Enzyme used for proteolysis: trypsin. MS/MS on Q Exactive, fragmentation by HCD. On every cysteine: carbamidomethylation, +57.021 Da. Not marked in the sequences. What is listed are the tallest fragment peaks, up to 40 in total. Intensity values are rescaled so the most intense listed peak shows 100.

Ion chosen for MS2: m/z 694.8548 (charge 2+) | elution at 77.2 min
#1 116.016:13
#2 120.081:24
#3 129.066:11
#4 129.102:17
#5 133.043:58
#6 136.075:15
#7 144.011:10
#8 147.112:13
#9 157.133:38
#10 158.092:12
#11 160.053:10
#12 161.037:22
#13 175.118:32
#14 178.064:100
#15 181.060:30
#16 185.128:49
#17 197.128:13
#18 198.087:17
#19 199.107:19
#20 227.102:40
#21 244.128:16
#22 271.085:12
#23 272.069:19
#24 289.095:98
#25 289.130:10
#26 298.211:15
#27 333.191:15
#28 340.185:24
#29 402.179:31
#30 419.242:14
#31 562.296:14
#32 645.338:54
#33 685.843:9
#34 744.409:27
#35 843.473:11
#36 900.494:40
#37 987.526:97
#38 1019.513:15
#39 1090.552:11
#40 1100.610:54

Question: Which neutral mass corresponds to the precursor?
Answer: (m/z − 1.00728) × 2 = 1387.695 Da.

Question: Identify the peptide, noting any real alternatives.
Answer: {"CQISGVVPELMR": 0.99}

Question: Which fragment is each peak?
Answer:
ion	m/z
y1	175.118
y3	419.242
y5	645.338
y6	744.409
y7	843.473
y8	900.494
y9	987.526
y10	1100.610
b2	289.095
b3	402.179
y1-NH3	158.092
y2-NH3	289.130
b2-H2O	271.085
b2-NH3	272.069
a1	133.043
p-H2O^2	685.843
internal VP	197.128
internal PE-CO	199.107
internal PE	227.102
internal SGV	244.128
internal PEL	340.185
Apparently also in the isolation window: LALANTEITQWK, 2+, precursor 694.38. Ions: y1 147.112, b2 185.128, b3 298.211, y2 333.191, y4 562.296, y8 1019.513, y9 1090.552